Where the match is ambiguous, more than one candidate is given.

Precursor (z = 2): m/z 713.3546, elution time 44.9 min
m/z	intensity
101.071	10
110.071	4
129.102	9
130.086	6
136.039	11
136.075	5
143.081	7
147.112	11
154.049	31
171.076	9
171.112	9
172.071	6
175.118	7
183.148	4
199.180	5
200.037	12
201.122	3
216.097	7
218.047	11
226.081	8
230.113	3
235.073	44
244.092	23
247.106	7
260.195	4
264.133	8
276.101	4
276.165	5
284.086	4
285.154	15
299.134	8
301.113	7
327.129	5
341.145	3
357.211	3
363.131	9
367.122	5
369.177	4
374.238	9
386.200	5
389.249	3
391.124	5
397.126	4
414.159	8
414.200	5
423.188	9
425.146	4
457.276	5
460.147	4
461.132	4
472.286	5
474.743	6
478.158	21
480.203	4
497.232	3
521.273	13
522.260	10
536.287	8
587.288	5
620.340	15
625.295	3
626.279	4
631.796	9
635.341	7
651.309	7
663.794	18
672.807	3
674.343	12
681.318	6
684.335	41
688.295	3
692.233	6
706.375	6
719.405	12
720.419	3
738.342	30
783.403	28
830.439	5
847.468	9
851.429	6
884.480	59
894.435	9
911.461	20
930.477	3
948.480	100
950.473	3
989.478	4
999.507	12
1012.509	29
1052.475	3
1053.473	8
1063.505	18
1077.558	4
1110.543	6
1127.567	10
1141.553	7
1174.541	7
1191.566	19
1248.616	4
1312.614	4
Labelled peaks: 147.112 is y1 | 260.195 is y2 | 374.238 is y3 | 521.273 is y4 | 684.335 is y5 | 783.403 is y6 | 911.461 is y7 | 1012.509 is y8 | 1141.553 is y9 | 1312.614 is y11 | 171.112 is b2 | 285.154 is b3 | 414.200 is b4 | 1052.475 is b9 | 129.102 is y1-18 | 130.086 is y1-17 | 357.211 is y3-17 | 457.276 is y4-64 | 620.340 is y5-64 | 719.405 is y6-64 | 847.468 is y7-64 | 894.435 is y7-17 | 1077.558 is y9-64 | 1248.616 is y11-64 | 497.232 is b5-18 | 625.295 is b6-18 | 626.279 is b6-17 | 386.200 is a4 | 301.113 is int GNE | 425.146 is int YM[Oxidation]N | 101.071 is imm Q | 136.075 is imm Y
Top hit: LGNETQVYM[Oxidation]NLK
Posterior probability: 99%
Chemical formula: C61H100N16O21S | Theoretical neutral mass: 1424.6970 Da | Bond coverage: 11 of 11 | Protein: Maltose/maltodextrin import ATP-binding protein MalK (malK, Q9KL04) | Location: 308-319 | Species: Vibrio cholerae | Neutral mass: 1424.695 Da | Residues whose order the peaks leave open: none

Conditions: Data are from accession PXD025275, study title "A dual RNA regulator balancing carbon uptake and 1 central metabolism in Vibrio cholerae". The sample under study is from Vibrio cholerae O1 biovar El Tor str. N16961. Sample details: material: cell lysate immunoprecipitate; genotype: wild type with SPA-tagged vcdP over-expression plasmid; treatment: anti-FLAG pull-down; medium: LB; time: mid-log phase. Proteolysis was carried out with trypsin. Instrument = Q Exactive Plus; fragmentation = HCD.